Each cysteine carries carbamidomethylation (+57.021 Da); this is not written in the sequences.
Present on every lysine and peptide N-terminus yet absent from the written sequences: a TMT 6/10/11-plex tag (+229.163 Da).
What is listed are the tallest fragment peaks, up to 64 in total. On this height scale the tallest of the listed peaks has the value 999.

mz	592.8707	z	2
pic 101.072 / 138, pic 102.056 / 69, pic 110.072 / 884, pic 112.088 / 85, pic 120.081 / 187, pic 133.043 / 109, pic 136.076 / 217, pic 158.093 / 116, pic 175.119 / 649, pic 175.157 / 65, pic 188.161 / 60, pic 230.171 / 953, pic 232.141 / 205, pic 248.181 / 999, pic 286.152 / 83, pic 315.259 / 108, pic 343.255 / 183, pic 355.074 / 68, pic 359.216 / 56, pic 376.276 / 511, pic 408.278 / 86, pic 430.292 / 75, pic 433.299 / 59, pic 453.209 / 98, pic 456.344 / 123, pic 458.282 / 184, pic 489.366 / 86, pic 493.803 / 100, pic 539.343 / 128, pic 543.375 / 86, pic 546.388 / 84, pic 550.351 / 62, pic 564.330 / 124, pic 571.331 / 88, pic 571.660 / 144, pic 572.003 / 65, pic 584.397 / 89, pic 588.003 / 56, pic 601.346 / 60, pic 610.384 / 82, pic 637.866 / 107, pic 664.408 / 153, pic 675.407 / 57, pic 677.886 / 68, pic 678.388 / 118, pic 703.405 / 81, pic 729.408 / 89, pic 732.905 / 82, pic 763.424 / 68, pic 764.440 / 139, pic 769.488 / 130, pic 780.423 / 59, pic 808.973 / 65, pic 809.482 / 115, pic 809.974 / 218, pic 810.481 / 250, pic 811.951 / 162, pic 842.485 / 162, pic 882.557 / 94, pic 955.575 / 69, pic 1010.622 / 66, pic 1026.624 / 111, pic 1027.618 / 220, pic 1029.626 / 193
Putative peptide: LLQQGLQR
Match probability: 0.99
PTMs: only the fixed ones
Share of listed intensity explained: 30%
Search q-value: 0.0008
From protein: Ubinuclein-2 (Ubn2, D4A666)
Location: 862-869
Organism: Rattus norvegicus
Order taken from the database: Q4-G5
Fragment assignments:
ion	m/z
immonium Q	101.072
immonium R-17	112.088
y1-17	158.093
y1	175.119
tag ion	230.171
y2-17	286.152
a1	315.259
b1	343.255
b2	456.344
b3	584.397
y5	601.346
y6	729.408
b5	769.488
y7	842.485
b6	882.557
b7	1010.622

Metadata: This one is from Rattus norvegicus. Conditions of this sample: material: adenohypophysis; multiplexed conditions: negative control and GnRH (gonadorelin) treated. Protease for the digest: trypsin. Instrument = Q Exactive HF; fragmentation = HCD.